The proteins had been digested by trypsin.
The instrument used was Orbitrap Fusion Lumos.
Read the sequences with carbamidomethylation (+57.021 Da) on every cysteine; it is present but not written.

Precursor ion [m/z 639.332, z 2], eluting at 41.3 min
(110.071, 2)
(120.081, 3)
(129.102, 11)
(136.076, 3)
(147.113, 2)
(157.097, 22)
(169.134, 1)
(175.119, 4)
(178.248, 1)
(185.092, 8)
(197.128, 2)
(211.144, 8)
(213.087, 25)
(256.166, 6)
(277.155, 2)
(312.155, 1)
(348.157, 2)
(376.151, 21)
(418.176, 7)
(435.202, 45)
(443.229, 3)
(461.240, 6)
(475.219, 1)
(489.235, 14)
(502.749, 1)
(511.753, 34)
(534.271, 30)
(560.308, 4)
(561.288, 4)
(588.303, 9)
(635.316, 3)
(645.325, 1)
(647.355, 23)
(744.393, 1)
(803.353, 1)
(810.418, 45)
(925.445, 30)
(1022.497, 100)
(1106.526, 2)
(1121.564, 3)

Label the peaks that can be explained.
1022.497 -> y_8+, 435.202 -> y_3+, 810.418 -> y_6+, 511.753 -> y_8++, 925.445 -> y_7+, 534.271 -> y_4+, 213.087 -> int. PD, 647.355 -> y_5+, 157.097 -> b_2+, 376.151 -> int. PDY, 489.235 -> int. PDYL, 129.102 -> a_2+, 588.303 -> int. PDYLV, 185.092 -> int. PD-CO, 418.176 -> y_3-NH3+, 256.166 -> b_3+, 561.288 -> y_9++, 175.119 -> y_1+, 136.076 -> Y immonium, 1121.564 -> y_9+, 277.155 -> int. YL, 197.128 -> int. VP, 744.393 -> b_7+, 312.155 -> int. VPD, 502.749 -> y_8-H2O++, 475.219 -> int. VPDY, 169.134 -> int. VP-CO

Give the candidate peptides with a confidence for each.
- GVVPDYLVP[+15.9949]M[+15.9949]R | 90%

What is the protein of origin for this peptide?
Peptidase (CLI71_06145, A0A2A6EFR5), residues 389 to 399; it is shared, with other genes numbering 5.

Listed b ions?
b2, b3 and b7.